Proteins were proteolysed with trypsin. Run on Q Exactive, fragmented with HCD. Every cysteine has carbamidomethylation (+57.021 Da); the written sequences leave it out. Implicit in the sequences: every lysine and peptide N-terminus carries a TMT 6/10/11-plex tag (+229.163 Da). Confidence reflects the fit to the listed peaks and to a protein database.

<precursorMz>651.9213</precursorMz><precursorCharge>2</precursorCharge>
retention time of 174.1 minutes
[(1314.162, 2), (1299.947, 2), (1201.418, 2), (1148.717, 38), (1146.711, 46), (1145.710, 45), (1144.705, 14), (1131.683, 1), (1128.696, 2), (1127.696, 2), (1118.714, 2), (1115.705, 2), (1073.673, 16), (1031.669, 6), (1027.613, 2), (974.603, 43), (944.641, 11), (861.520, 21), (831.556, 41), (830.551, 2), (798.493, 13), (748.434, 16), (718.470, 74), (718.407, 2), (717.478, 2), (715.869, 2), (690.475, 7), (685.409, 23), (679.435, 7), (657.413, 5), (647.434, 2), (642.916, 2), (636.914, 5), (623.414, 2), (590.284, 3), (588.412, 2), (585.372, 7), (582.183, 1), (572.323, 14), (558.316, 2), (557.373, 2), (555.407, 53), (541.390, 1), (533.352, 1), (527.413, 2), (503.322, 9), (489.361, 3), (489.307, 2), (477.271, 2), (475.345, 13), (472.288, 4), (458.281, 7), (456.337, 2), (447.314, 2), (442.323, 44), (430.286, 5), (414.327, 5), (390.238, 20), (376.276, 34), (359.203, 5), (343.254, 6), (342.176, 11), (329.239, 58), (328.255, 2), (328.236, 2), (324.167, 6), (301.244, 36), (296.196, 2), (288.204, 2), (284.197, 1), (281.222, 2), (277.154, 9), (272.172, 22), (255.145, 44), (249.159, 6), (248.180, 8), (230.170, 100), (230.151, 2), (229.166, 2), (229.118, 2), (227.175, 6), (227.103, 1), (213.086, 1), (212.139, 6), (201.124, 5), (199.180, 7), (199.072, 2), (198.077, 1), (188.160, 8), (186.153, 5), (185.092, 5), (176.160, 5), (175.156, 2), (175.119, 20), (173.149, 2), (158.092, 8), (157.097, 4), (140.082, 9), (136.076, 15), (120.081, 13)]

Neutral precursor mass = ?
It is 1301.828 Da, since (m/z − 1.00728) × 2 gives that value.

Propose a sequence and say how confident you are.
VLLYLLSPR
Certainty: very high

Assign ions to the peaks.
175.119 [y1] | 272.172 [y2] | 359.203 [y3] | 472.288 [y4] | 585.372 [y5] | 748.434 [y6] | 861.520 [y7] | 974.603 [y8] | 329.239 [b1] | 442.323 [b2] | 555.407 [b3] | 718.470 [b4] | 831.556 [b5] | 944.641 [b6] | 1031.669 [b7] | 158.092 [y1-NH3] | 255.145 [y2-NH3] | 342.176 [y3-NH3] | 301.244 [a1] | 414.327 [a2] | 527.413 [a3] | 690.475 [a4] | 642.916 [parent-H2O 2+] | 157.097 [int(SP-CO)] | 185.092 [int(SP)] | 199.180 [int(LL-CO)] | 201.124 [int(LS)] | 227.175 [int(LL)] | 249.159 [int(LY-CO)] | 277.154 [int(LY)] | 390.238 [int(LLY)] | 477.271 [int(YLLS)] | 503.322 [int(LLYL)] | 136.076 [immonium Y] | 230.170 [cleaved tag]

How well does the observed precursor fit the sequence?
The theoretical value, m/z 651.9210, yields a relative error of +0.5 ppm.